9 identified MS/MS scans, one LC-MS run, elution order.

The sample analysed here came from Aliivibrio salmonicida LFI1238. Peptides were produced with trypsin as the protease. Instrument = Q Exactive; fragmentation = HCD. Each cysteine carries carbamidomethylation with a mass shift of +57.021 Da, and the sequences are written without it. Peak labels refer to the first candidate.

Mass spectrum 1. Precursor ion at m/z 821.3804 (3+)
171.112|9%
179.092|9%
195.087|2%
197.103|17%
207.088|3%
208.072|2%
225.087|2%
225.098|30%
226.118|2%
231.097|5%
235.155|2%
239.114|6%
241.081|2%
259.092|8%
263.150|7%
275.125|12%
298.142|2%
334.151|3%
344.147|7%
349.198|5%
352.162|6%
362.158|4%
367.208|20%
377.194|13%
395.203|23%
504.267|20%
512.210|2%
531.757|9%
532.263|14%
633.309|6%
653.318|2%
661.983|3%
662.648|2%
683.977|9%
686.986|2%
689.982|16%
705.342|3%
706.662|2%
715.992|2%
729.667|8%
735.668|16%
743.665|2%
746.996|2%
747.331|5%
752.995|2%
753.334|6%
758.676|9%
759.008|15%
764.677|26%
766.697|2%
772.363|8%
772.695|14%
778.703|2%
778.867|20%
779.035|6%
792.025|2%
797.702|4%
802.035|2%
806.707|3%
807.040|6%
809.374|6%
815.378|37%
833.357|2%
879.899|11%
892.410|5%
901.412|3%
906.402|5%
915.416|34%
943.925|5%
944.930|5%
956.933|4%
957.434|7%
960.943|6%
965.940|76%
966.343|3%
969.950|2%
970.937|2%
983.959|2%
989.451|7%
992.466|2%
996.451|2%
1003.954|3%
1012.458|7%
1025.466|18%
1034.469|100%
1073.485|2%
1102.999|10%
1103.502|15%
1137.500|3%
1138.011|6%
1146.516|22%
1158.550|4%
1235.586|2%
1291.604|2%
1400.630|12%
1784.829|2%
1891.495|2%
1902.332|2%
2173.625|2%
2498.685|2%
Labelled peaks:
mz,ion
833.357,y7
989.451,y8
1400.630,y12
778.867,y13 2+
879.899,y15 2+
915.416,y16 2+
965.940,y17 2+
1034.469,y18 2+
1102.999,y19 2+
735.668,y19 3+
1146.516,y20 2+
764.677,y20 3+
797.702,y21 3+
171.112,b2
395.203,b4
532.263,b5
633.309,b6
906.402,b9
531.757,b10 2+
992.466,b18 2+
259.092,y2-H2O
956.933,y17-H2O 2+
957.434,y17-NH3 2+
1025.466,y18-H2O 2+
1137.500,y20-H2O 2+
1138.011,y20-NH3 2+
377.194,b4-H2O
983.959,b18-NH3 2+
367.208,a4
504.267,a5
815.378,precursor-H2O 3+
197.103,internal SH-CO
207.088,internal SH-H2O
225.098,internal SH
226.118,internal PQ
231.097,internal ET
239.114,internal HT
275.125,internal HH
344.147,internal SHH-H2O
362.158,internal SHH
1103.502,y19 2+ 13C
What it could be:
* AVSHHTASDRPQGERPQETTEE - near certain, 99%

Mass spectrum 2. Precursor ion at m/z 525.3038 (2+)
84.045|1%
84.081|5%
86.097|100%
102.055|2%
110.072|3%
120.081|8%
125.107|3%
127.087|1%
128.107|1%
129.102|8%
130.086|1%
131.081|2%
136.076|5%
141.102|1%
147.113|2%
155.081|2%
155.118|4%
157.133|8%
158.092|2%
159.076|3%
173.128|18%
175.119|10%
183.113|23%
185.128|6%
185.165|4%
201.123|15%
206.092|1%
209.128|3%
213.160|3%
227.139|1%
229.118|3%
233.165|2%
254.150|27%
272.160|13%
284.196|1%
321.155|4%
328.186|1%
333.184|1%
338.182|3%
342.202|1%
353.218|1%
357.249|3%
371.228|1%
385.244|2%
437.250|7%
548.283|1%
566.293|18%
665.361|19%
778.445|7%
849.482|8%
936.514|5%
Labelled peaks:
mz,ion
175.119,y1
338.182,y2
437.250,y3
566.293,y4
665.361,y5
333.184,y5 2+
778.445,y6
849.482,y7
936.514,y8
201.123,b2
272.160,b3
385.244,b4
158.092,y1-NH3
321.155,y2-NH3
548.283,y4-H2O
183.113,b2-H2O
254.150,b3-H2O
173.128,a2
357.249,a4
131.081,internal SA-CO
157.133,internal AL-CO
159.076,internal SA
185.128,internal AL
185.165,internal LV-CO
213.160,internal LV
229.118,internal VE
284.196,internal ALV
328.186,internal VEV
342.202,internal LVE
371.228,internal SALV
84.045,Imm-E-H2O
86.097,Imm-L/I
102.055,Imm-E
136.076,Imm-Y
What it could be:
* LSALVEVYR - near certain, 99%

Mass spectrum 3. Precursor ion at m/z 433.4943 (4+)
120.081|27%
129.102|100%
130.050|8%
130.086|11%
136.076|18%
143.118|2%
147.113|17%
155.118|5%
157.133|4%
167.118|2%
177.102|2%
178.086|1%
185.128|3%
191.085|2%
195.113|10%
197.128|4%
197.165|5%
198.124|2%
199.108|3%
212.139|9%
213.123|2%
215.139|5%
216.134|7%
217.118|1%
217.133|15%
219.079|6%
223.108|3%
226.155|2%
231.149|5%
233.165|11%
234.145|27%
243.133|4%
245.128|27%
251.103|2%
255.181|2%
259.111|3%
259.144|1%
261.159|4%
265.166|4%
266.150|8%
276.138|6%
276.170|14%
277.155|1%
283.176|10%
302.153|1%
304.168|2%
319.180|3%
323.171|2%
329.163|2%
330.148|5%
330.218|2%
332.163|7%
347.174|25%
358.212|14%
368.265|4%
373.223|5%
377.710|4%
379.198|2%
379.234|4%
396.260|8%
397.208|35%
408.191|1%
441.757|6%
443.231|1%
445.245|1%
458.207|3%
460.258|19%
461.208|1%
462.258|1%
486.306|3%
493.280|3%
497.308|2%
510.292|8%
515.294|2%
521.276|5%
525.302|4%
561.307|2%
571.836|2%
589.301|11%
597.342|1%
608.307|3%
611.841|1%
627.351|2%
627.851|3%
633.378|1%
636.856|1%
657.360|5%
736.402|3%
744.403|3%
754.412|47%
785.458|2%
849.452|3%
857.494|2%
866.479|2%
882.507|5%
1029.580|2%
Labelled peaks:
mz,ion
147.113,y1
234.145,y2
397.208,y3
199.108,y3 2+
510.292,y4
657.360,y5
754.412,y6
377.710,y6 2+
882.507,y7
441.757,y7 2+
1029.580,y8
515.294,y8 2+
571.836,y9 2+
276.138,b2
347.174,b3
460.258,b4
589.301,b5
849.452,b7
129.102,y1-H2O
130.086,y1-NH3
216.134,y2-H2O
217.118,y2-NH3
379.198,y3-H2O
736.402,y6-H2O
627.351,y10-H2O 2+
212.139,b2-CH4SO
259.111,b2-NH3
283.176,b3-CH4SO
329.163,b3-H2O
330.148,b3-NH3
396.260,b4-CH4SO
443.231,b4-NH3
525.302,b5-CH4SO
785.458,b7-CH4SO
319.180,a3
561.307,a5
157.133,internal AL-CO
185.128,internal AL
191.085,internal M(+15.99)A-CO
215.139,internal LE-CO
217.133,internal PF-CO
219.079,internal M(+15.99)A
223.108,internal YS-CO
226.155,internal KP
233.165,internal LF-CO
243.133,internal LE
245.128,internal PF
251.103,internal YS
261.159,internal LF
276.170,internal FK
277.155,internal IY
332.163,internal M(+15.99)AL
358.212,internal PFI
373.223,internal FKP
461.208,internal M(+15.99)ALE
486.306,internal LFKP
521.276,internal PFIY
608.307,internal PFIYS
120.081,Imm-F
136.076,Imm-Y
627.851,y10-H2O 2+ 13C
What it could be:
* KM(+15.99)ALELFKPFIYSK - near certain, 99%

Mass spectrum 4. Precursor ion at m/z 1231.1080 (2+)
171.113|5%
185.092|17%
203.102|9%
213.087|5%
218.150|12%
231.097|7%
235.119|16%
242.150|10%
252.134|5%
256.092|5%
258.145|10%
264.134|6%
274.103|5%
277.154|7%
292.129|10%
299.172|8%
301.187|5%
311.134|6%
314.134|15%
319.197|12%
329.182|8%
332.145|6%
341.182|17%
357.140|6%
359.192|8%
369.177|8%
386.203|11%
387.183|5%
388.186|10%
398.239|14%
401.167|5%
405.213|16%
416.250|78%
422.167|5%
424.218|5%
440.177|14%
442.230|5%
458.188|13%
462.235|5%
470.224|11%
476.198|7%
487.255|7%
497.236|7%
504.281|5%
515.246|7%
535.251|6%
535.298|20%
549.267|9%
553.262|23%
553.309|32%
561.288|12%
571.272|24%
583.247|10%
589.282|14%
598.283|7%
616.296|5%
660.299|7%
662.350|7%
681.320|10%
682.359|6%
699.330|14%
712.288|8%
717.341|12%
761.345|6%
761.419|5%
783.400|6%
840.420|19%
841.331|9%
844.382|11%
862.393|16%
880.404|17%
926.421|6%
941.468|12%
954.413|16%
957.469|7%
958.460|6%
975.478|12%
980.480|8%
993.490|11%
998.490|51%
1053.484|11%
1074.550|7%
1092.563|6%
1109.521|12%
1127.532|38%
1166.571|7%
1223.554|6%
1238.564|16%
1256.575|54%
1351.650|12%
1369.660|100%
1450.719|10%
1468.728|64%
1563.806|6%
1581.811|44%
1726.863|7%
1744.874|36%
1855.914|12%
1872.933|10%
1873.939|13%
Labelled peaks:
mz,ion
218.150,y2
319.197,y3
416.250,y4
553.309,y5
783.400,y7
840.420,y8
941.468,y9
998.490,y10
1127.532,y11
1256.575,y12
1369.660,y13
1468.728,y14
1581.811,y15
1744.874,y16
1872.933,y17
203.102,b2
332.145,b3
476.198,b5
589.282,b6
717.341,b7
880.404,b8
993.490,b9
1092.563,b10
301.187,y3-H2O
398.239,y4-H2O
535.298,y5-H2O
980.480,y10-H2O
1109.521,y11-H2O
1238.564,y12-H2O
1351.650,y13-H2O
1450.719,y14-H2O
1563.806,y15-H2O
1726.863,y16-H2O
1855.914,y17-NH3
185.092,b2-H2O
314.134,b3-H2O
401.167,b4-H2O
458.188,b5-H2O
571.272,b6-H2O
699.330,b7-H2O
862.393,b8-H2O
975.478,b9-H2O
1074.550,b10-H2O
561.288,a6
171.113,internal GL
213.087,internal TE-H2O
231.097,internal TE
235.119,internal HP
242.150,internal LQ
256.092,internal ESG-H2O
258.145,internal SGL
264.134,internal QY-CO
274.103,internal ESG
277.154,internal YL
292.129,internal QY
299.172,internal GLQ
386.203,internal SGLQ
405.213,internal LQY
462.235,internal GLQY
504.281,internal QYLV
1873.939,y17 13C
What it could be:
* TTESGLQYLVLEEGTGTEHPTAK - near certain, 99%

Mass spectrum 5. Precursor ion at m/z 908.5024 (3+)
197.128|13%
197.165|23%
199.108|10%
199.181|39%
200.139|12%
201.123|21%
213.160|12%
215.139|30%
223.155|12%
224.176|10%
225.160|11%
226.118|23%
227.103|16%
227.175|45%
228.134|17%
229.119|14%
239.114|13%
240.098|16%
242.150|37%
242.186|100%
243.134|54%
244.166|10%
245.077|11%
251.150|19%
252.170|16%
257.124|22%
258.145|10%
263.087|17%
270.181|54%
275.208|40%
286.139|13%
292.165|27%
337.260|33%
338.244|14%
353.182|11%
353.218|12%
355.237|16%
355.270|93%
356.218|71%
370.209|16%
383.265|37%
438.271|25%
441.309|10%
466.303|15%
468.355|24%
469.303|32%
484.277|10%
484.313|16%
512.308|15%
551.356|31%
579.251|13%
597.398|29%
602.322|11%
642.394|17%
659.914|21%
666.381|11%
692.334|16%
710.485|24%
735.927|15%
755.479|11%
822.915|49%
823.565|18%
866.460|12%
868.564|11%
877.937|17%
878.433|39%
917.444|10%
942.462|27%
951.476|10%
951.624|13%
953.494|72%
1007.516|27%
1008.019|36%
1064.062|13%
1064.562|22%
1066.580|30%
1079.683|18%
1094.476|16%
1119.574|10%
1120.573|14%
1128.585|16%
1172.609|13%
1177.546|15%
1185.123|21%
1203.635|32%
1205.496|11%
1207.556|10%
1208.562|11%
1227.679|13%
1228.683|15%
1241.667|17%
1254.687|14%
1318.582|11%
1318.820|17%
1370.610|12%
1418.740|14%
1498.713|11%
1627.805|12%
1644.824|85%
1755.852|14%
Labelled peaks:
mz,ion
275.208,y2
438.271,y3
551.356,y4
666.381,y5
866.460,y7
953.494,y8
1066.580,y9
1203.635,y10
602.322,y10 2+
1418.740,y12
1644.824,y14
822.915,y14 2+
1007.516,y17 2+
1064.062,y18 2+
1128.585,y19 2+
1185.123,y20 2+
1241.667,y21 2+
242.186,b2
355.270,b3
468.355,b4
597.398,b5
710.485,b6
823.565,b7
951.624,b8
1079.683,b9
1627.805,y14-NH3
1755.852,y15-NH3
877.937,y15-H2O 2+
878.433,y15-NH3 2+
942.462,y16-NH3 2+
1119.574,y19-H2O 2+
224.176,b2-H2O
225.160,b2-NH3
337.260,b3-H2O
338.244,b3-NH3
199.108,internal PE-CO
199.181,internal IL-CO
201.123,internal IS
215.139,internal LE-CO
223.155,internal HI-CO
226.118,internal QP
227.103,internal PE
227.175,internal IL
229.119,internal DL
242.150,internal LQ
243.134,internal LE
245.077,internal ED
251.150,internal HI
257.124,internal QQ
292.165,internal YK
355.237,internal ILQ
356.218,internal ILE
370.209,internal LQQ
469.303,internal ILEI
484.277,internal EILQ
484.313,internal KILE
579.251,internal PESQH
692.334,internal PESQHI
1008.019,y17 2+ 13C
1064.562,y18 2+ 13C
What it could be:
* LKILEILQQPESQHISAEDLYKK - near certain, 99%

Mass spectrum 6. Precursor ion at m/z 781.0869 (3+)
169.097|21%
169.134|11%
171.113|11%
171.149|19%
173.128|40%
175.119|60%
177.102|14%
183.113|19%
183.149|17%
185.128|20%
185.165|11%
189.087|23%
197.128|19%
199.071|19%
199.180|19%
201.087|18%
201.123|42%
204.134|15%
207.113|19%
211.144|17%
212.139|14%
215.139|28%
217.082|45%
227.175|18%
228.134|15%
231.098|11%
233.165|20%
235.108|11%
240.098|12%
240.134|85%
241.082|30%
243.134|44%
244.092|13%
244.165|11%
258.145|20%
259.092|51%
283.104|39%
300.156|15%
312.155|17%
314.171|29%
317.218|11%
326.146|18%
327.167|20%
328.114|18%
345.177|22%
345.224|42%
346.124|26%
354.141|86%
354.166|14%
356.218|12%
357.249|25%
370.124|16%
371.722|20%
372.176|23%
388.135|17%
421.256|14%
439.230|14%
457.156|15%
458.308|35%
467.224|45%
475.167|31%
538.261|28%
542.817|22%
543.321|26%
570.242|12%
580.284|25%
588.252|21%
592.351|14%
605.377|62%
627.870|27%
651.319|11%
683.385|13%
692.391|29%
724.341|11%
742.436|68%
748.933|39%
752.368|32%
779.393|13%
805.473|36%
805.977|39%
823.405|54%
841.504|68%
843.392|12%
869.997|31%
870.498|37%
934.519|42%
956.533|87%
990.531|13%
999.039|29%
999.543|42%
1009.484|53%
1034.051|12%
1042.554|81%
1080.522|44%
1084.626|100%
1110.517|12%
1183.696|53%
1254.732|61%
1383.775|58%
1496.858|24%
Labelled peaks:
mz,ion
175.119,y1
345.224,y3
458.308,y4
605.377,y5
742.436,y6
371.722,y6 2+
841.504,y7
421.256,y7 2+
956.533,y8
1084.626,y9
542.817,y9 2+
1183.696,y10
592.351,y10 2+
1254.732,y11
627.870,y11 2+
1383.775,y12
692.391,y12 2+
1496.858,y13
748.933,y13 2+
805.473,y14 2+
869.997,y15 2+
934.519,y16 2+
999.039,y17 2+
1042.554,y18 2+
258.145,b3
345.177,b4
683.385,y12-H2O 2+
990.531,y17-NH3 2+
1034.051,y18-NH3 2+
240.134,b3-H2O
327.167,b4-H2O
171.113,internal AV
173.128,internal SL-CO
183.113,internal SL-H2O
189.087,internal SE-CO
199.071,internal SE-H2O
199.180,internal LL-CO
201.087,internal EA
201.123,internal SL
215.139,internal EL-CO
217.082,internal SE
227.175,internal LL
231.098,internal EE-CO
241.082,internal EE-H2O
243.134,internal EL
259.092,internal EE
300.156,internal EAV
314.171,internal LEA
328.114,internal SEE-H2O
346.124,internal SEE
354.166,internal EEL-H2O
356.218,internal ELL
370.124,internal EEE-H2O
372.176,internal EEL
388.135,internal EEE
475.167,internal SEEE
543.321,y9 2+ 13C
805.977,y14 2+ 13C
870.498,y15 2+ 13C
999.543,y17 2+ 13C
What it could be:
* GSLSEEELLEAVKDVHFIGLR - near certain, 99%

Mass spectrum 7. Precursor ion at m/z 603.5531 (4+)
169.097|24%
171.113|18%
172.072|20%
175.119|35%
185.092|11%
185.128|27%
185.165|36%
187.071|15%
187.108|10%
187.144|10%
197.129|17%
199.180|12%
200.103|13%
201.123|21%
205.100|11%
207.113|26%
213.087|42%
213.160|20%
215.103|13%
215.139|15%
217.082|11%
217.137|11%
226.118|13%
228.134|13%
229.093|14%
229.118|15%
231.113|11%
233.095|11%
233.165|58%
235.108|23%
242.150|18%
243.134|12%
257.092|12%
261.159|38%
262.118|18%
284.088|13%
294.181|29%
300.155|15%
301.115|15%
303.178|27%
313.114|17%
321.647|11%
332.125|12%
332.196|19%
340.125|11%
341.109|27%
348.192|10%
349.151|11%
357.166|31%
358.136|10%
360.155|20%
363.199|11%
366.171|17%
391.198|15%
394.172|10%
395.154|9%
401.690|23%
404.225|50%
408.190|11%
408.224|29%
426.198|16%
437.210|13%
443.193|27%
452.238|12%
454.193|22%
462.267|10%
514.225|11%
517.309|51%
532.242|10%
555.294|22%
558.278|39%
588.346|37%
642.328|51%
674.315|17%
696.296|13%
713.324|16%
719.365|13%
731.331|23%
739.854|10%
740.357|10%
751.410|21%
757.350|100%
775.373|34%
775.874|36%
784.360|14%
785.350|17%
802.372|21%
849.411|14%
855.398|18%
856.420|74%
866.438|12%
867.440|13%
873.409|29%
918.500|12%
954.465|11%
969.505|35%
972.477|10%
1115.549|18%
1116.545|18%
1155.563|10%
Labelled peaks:
mz,ion
294.181,y2
408.224,y3
555.294,y4
642.328,y5
757.350,y6
856.420,y7
969.505,y8
1155.563,y10
200.103,b2
731.331,b7
802.372,b8
873.409,b9
972.477,b10
391.198,y3-NH3
867.440,y17-H2O 2+
394.172,b4-H2O
395.154,b4-NH3
713.324,b7-H2O
784.360,b8-H2O
785.350,b8-NH3
855.398,b9-H2O
954.465,b10-H2O
229.093,internal GNG
242.150,internal AAV
300.155,internal GEI
301.115,internal NGE
349.151,internal SFN
358.136,internal GNGE
360.155,internal PDF
532.242,internal PDFTA
What it could be:
* QAPDFTAAAVLGNGEIVDSFNFK - near certain, 99%

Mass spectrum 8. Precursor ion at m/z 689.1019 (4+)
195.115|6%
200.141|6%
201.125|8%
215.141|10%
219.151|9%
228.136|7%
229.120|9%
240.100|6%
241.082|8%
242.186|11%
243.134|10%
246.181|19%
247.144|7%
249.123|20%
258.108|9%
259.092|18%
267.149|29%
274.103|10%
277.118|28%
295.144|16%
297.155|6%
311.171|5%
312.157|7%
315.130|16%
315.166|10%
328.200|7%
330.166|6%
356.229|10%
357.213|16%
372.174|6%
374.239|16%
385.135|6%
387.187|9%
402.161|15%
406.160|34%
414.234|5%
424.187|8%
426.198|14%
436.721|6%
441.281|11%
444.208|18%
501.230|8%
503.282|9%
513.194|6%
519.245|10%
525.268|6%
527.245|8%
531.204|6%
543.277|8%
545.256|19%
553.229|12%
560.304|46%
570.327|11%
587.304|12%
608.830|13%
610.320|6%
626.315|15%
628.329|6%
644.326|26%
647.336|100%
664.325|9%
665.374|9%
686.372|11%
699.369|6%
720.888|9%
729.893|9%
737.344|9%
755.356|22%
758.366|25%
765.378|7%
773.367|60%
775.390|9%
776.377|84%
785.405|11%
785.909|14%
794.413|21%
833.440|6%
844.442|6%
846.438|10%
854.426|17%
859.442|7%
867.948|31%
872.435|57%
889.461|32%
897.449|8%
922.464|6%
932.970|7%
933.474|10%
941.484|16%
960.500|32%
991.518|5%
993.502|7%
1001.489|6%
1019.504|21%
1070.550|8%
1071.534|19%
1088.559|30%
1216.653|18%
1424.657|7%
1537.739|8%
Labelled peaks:
mz,ion
246.181,y2
374.239,y3
503.282,y4
560.304,y5
647.336,y6
776.377,y7
889.461,y8
960.500,y9
1088.559,y10
1216.653,y11
608.830,y11 2+
665.374,y12 2+
729.893,y13 2+
794.413,y14 2+
867.948,y15 2+
941.484,y16 2+
315.166,b3
444.208,b4
545.256,b5
644.326,b6
773.367,b7
387.187,b7 2+
872.435,b8
436.721,b8 2+
1019.504,b9
1424.657,b12
1537.739,b13
897.449,b15 2+
932.970,b16 2+
356.229,y3-H2O
357.213,y3-NH3
543.277,y5-NH3
758.366,y7-H2O
1070.550,y10-H2O
1071.534,y10-NH3
720.888,y13-H2O 2+
785.405,y14-H2O 2+
859.442,y15-NH3 2+
297.155,b3-H2O
426.198,b4-H2O
527.245,b5-H2O
626.315,b6-H2O
755.356,b7-H2O
854.426,b8-H2O
1001.489,b9-H2O
844.442,a8
200.141,internal AK
201.125,internal TV
215.141,internal EI-CO
219.151,internal VF-CO
228.136,internal QV
229.120,internal VE
240.100,internal EQ-H2O
241.082,internal EE-H2O
242.186,internal IK
243.134,internal EI
247.144,internal VF
249.123,internal FE-CO
258.108,internal EQ
259.092,internal EE
267.149,internal FF-CO
274.103,internal ESG
277.118,internal FE
295.144,internal FF
312.157,internal ETV-H2O
315.130,internal GEQ
328.200,internal KQA
330.166,internal ETV
372.174,internal EEI
402.161,internal SGEQ
406.160,internal FEE
424.187,internal FFE
441.281,internal IKQA
519.245,internal FEEI
553.229,internal FFEE
785.909,y14-H2O 2+ 13C
933.474,b16 2+ 13C
What it could be:
* DAKETVEVFFEEIKQALESGEQVK - near certain, 99%

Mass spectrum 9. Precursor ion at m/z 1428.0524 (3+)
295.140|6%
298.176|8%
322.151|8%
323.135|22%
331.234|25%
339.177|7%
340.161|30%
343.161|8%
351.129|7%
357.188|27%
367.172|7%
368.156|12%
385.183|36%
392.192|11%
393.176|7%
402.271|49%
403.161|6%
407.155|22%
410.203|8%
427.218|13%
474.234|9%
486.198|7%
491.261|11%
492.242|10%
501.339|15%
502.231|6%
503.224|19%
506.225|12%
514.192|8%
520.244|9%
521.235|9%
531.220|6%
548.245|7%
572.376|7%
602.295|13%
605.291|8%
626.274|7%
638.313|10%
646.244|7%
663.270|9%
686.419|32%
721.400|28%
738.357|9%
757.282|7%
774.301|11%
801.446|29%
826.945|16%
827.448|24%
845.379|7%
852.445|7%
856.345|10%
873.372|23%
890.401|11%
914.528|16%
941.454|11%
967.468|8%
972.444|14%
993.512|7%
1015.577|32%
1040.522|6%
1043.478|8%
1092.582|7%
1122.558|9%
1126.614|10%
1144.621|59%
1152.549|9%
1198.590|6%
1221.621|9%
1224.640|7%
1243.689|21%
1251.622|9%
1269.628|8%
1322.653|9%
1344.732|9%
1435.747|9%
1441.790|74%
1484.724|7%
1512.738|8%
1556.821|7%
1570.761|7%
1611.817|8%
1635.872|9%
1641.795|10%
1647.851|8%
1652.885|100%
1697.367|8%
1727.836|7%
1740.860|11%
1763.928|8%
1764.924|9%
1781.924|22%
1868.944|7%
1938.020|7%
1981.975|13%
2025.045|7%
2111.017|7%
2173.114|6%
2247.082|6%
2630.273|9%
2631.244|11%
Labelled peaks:
mz,ion
331.234,y3
402.271,y4
501.339,y5
572.376,y6
686.419,y7
801.446,y8
914.528,y9
1015.577,y10
1144.621,y11
1243.689,y12
1344.732,y13
1441.790,y14
721.400,y14 2+
1652.885,y16
826.945,y16 2+
1781.924,y17
1938.020,y19
2025.045,y20
1611.817,y30 2+
385.183,b4
548.245,b5
663.270,b6
890.401,b8
1981.975,b18
2111.017,b19
1126.614,y11-H2O
1763.928,y17-H2O
367.172,b4-H2O
368.156,b4-NH3
531.220,b5-NH3
646.244,b6-NH3
774.301,b7-NH3
873.372,b8-NH3
972.444,b9-NH3
1043.478,b10-NH3
357.188,a4
298.176,internal PTV
343.161,internal DQV
407.155,internal YDQ
410.203,internal PNPT
427.218,internal PTVE
506.225,internal VYDQ
638.313,internal PNPTVE
827.448,y16 2+ 13C
1764.924,y17-H2O 13C
What it could be:
* NNGVYDQVVAALVDHSWIEFSGVEPNPTVETLDNAVAIAK - near certain, 99%